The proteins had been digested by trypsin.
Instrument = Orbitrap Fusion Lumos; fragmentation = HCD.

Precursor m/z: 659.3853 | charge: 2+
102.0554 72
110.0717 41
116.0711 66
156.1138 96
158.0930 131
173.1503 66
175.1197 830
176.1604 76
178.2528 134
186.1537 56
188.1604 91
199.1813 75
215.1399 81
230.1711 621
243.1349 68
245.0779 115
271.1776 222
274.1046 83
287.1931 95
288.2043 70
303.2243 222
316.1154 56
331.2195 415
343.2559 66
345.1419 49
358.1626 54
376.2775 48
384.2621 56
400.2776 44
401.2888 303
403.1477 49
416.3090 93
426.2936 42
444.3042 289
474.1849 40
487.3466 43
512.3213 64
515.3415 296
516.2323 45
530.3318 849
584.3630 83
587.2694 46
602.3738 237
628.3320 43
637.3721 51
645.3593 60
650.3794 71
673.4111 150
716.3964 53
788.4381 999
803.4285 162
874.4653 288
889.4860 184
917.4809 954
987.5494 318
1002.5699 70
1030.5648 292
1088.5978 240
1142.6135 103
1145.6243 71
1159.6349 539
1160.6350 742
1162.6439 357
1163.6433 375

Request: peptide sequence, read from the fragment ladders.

The precursor appears at m/z 659.3853 with charge 2+; its neutral mass is 1316.756 Da.

y series, reading in from the C-terminus, initial value water plus a proton (19.018):
y1 175.1197: +156.1019 = R
y2 288.2043: +113.0846 = L/I
y3 401.2888: +113.0845 = L/I
y4 530.3318: +129.0430 = E
y5 645.3593: +115.0275 = D
y6 716.3964: +71.0371 = A
y7 803.4285: +87.0321 = S
y8 874.4653: +71.0368 = A
y9 987.5494: +113.0841 = L/I
Step from the final y ion to the whole peptide (MH+): 330.21 = T with the terminal +229.16

b ladder as read from the N-terminus, with a proton (1.007) as the base:
b1 331.2195: +330.2122 = T with the terminal +229.16
b2 444.3042: +113.0847 = L/I
b3 515.3415: +71.0373 = A
b4 602.3738: +87.0323 = S
b5 673.4111: +71.0373 = A
b6 788.4381: +115.0270 = D
b7 917.4809: +129.0428 = E
b8 1030.5648: +113.0839 = L/I
Step from the final b ion to the whole peptide (MH+ - H2O): 269.19 = a gap, perhaps L/I + R

With a calculated mass of 1316.750 Da, (tmt)-TLASADELIR is the matched peptide. The masses do not tell L from I, so that choice is not read from the ladders.

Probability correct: 0.99
Annotated peaks: 788.4381 b6, 917.4809 b7, 530.3318 y4, 175.1197 y1, 230.1711 intact tag, 331.2195 b1, 987.5494 y9, 401.2888 y3, 515.3415 b3, 1030.5648 b8, 444.3042 b2, 874.4653 y8, 602.3738 b4, 271.1776 y2-NH3, 303.2243 a1, 889.4860 a7, 803.4285 y7, 673.4111 b5, 158.0930 y1-NH3, 245.0779 int(DE), 416.3090 a2, 584.3630 b4-H2O, 274.1046 int(SAD), 215.1399 int(EL-CO), 102.0554 imm. E, 650.3794 p-H2O^2, 1002.5699 a8, 288.2043 y2, 243.1349 int(EL), 512.3213 y4-H2O, 645.3593 y5, 384.2621 y3-NH3, 316.1154 int(ADE), 358.1626 int(DEL), 716.3964 y6, 345.1419 int(ASAD), 403.1477 int(SADE), 628.3320 y5-NH3, 487.3466 a3, 426.2936 b2-H2O